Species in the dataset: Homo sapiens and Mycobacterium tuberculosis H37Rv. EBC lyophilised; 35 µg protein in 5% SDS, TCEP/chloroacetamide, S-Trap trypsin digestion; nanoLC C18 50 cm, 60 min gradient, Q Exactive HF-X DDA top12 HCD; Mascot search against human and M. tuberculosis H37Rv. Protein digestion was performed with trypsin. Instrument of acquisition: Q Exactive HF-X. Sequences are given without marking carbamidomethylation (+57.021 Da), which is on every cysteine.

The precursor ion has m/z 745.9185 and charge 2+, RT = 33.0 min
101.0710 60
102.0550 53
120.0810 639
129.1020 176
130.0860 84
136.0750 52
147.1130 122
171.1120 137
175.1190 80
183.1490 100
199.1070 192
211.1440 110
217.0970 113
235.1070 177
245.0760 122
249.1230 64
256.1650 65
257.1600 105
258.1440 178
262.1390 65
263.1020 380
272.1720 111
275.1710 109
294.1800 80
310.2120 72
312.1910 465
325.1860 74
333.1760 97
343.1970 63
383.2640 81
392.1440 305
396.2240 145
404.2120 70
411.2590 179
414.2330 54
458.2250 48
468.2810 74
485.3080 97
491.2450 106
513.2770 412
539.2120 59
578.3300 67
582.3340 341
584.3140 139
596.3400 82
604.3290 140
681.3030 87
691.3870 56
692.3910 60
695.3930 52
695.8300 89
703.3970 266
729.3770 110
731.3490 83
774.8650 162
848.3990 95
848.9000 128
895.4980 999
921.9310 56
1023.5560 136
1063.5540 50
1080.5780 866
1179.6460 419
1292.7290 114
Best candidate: TPIVGQP[Oxidation]SIPGGPVR
Match confidence: 60%
Competing matches: TPIVGQPSIP[Oxidation]GGPVR (confidence 10%); another sequence or form (confidence 30%)
The peaks do not settle the modification site.
Neutral mass: 1489.822 Da
Peak identities (top candidate):
ion	m/z
imm Q	101.0710
a2	171.1120
y1	175.1190
PI-CO internal	183.1490
b2	199.1070
PI internal	211.1440
y2-NH3	257.1600
b3-H2O	294.1800
PIV internal	310.2120
b3	312.1910
IPGG internal	325.1860
a4	383.2640
b4	411.2590
b5	468.2810
b6-H2O	578.3300
y6	582.3340
b6	596.3400
y14(2+)	695.3930
y9	895.4980
y10	1023.5560
y11-NH3	1063.5540
y11	1080.5780
y12	1179.6460
y13	1292.7290